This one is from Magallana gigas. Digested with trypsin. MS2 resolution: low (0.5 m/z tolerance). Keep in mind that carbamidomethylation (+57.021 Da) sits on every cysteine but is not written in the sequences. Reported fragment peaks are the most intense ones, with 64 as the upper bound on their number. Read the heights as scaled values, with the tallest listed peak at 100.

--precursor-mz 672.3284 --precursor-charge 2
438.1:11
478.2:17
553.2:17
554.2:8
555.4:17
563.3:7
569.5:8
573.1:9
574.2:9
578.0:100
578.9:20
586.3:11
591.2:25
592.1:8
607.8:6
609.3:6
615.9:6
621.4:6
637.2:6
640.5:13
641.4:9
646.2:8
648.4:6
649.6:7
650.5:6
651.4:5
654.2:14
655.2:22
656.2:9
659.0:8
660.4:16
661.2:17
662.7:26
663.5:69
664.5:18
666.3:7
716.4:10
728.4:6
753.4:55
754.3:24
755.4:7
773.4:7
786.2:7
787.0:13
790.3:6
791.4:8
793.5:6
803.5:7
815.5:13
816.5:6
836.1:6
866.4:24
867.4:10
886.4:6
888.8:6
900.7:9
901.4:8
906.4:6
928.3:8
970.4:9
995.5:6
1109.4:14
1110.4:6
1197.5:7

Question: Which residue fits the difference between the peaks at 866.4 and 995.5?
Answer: It works out to 129.1, which fits glutamate (E) (residue mass 129.0).

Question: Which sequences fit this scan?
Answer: SFNEISLDYQK
Match probability: 99%

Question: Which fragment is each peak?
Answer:
  663.5 precursor-H2O++
  753.4 y6
  591.2 b5
  754.3 y6 13C
  866.4 y7
  478.2 b4
  553.2 y4
  661.2 b6-NH3
  555.4 y9++
  1109.4 y9
  438.1 y3
  867.4 y7 13C
  574.2 b5-NH3
  573.1 b5-H2O
  592.1 b5 13C
  791.4 b7
  554.2 y4 13C
  1197.5 b10
  563.3 a5
  773.4 b7-H2O
  666.3 y5
  1110.4 y9 13C
  995.5 y8
  906.4 b8

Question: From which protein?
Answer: glutaminase (A0A8W8NHI5), residues 675 to 685 (shared; other genes: 5).

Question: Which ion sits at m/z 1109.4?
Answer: The annotation at m/z 1109.4 is y9, which stands for the last 9 residues (NEISLDYQK), charge 1+.

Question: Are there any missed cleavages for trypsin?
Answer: Count: 0.

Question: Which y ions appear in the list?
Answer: y3, y4, y5, y6, y7, y8 and y9.